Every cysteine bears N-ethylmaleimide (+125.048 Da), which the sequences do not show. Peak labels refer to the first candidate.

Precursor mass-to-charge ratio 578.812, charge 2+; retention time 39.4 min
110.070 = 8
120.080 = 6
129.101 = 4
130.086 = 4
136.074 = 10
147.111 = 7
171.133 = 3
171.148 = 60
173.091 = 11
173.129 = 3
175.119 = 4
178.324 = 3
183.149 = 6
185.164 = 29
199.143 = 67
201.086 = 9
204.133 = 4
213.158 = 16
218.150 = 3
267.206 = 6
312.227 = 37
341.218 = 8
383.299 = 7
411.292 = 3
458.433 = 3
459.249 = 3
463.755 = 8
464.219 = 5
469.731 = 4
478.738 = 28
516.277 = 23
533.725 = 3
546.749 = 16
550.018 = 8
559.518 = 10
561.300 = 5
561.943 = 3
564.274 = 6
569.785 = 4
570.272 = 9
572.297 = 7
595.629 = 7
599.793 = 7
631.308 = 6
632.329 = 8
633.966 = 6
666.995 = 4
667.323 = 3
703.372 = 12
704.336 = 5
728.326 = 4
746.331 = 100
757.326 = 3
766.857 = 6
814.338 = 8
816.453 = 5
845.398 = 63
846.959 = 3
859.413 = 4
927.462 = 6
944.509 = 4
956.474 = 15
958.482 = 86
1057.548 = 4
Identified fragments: 147.111 [y1 +K], 204.133 [y2 +G], 459.249 [y5 +PSA], 516.277 [y6 +G], 631.308 [y7 +D], 746.331 [y8 +N(deam)], 845.398 [y9 +V], 958.482 [y10 +L], 1057.548 [y11 +V], 199.143 [b2 +VV], 312.227 [b3 +L], 411.292 [b4 +V], 129.101 [y1-H2O], 130.086 [y1-NH3], 728.326 [y8-H2O], 171.148 [a2], 383.299 [a4], 185.164 [int VL-CO], 213.158 [int VL]
ID: VVLVN(deam)DGPSAGK
Estimated confidence: firm
Modifications: deamidation on N5 | Formula: C50H85N13O18 | Calculated monoisotopic mass: 1155.6136 Da | Intensity explained: 63% | Cleavages seen: 9 of 11 | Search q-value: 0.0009 | Precursor neutral mass: 1155.609 Da | Stretches of unproven order: P8-A10

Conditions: The study covers Yarrowia lipolytica and Rhodotorula toruloides. Experimental condition: strain: IFO0880; material: cells; method: label-free data-dependent acquisition, Orbitrap Fusion Lumos. Proteins were digested with trypsin. Precursors were fragmented using HCD.